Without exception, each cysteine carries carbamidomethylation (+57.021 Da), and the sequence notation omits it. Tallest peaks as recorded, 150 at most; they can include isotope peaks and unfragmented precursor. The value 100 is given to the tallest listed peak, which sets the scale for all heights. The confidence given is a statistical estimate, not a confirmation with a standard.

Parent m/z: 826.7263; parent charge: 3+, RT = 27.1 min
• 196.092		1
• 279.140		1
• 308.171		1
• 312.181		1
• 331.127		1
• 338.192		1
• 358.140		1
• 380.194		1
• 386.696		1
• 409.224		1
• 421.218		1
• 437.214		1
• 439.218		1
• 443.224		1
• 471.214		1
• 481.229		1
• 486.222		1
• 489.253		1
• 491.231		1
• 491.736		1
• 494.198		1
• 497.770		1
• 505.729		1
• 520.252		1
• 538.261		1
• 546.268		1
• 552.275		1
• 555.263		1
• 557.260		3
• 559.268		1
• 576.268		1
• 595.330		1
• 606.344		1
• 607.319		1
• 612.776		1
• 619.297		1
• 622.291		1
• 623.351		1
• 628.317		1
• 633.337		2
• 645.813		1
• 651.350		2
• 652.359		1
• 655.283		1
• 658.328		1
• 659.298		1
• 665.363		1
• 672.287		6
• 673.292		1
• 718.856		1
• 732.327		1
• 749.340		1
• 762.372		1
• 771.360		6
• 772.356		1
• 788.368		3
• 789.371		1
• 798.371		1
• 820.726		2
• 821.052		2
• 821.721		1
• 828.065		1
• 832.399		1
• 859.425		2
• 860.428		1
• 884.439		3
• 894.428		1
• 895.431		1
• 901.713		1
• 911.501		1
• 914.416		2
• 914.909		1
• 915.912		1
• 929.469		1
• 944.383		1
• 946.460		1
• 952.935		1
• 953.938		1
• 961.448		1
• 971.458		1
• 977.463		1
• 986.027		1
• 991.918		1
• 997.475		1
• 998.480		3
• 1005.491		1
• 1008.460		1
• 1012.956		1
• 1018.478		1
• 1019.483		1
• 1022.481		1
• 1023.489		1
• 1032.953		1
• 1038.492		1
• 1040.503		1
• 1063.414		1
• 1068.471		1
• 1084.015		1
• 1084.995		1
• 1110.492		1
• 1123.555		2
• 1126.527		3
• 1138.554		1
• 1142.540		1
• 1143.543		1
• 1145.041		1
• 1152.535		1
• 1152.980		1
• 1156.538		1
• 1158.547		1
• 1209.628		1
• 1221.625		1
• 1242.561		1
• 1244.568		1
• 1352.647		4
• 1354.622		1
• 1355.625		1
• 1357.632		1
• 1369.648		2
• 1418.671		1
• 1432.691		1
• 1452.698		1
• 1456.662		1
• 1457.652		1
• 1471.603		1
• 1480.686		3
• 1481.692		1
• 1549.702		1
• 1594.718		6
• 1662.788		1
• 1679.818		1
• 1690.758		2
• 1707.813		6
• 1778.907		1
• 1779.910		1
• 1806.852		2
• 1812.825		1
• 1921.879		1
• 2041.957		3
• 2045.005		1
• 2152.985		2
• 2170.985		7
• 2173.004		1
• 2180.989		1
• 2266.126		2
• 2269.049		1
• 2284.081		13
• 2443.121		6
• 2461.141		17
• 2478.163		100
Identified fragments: y2 312.181, y3 443.224, y4 557.260, y5 672.287, y6 771.360, y7 884.439, y8 998.480, y9 1126.527, y11 1355.625, y12 1456.662, y14 1690.758, y15(2+) 914.416, y17 2041.957, y18 2170.985, y19 2284.081, y19(2+) 1142.540, b3 308.171, b4 437.214, b5 538.261, b6 651.350, b8 859.425, b10 1123.555, b11(2+) 619.297, b12 1352.647, b13 1480.686, b14 1594.718, b15 1707.813, b16 1806.852, b17 1921.879, b17(2+) 961.448, b18(2+) 1018.478, b19(2+) 1084.015, b20(2+) 1152.535, y8-17(2+) 491.231, y9-17(2+) 555.263, y10-17(2+) 612.776, y17-17(2+) 1012.956, y18-18 2152.985, b5-18 520.252, b6-18 633.337, b8-18(2+) 421.218, b13-17(2+) 732.327, b17-17(2+) 952.935, a6 623.351, a15 1679.818, p-18(3+) 820.726, p 2478.163, int. TND 331.127, int. HLE 380.194, b6 13C 652.359, y5 13C 673.292, b8 13C 860.428, b13 13C 1481.692
Rank 1: GHLETIHAYTNDQNLVDNMHR
Assignment confidence: high
Modifications: none; Molecular formula: C104H160N34O35S; Share of listed intensity explained: 75%; Bonds covered: 19 of 20; Precursor neutral mass: 2477.157 Da

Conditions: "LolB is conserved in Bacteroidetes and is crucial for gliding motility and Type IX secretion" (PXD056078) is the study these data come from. Sample source (organism): Flavobacterium johnsoniae. For digestion, trypsin was used. Mass spectrometer: timsTOF Pro.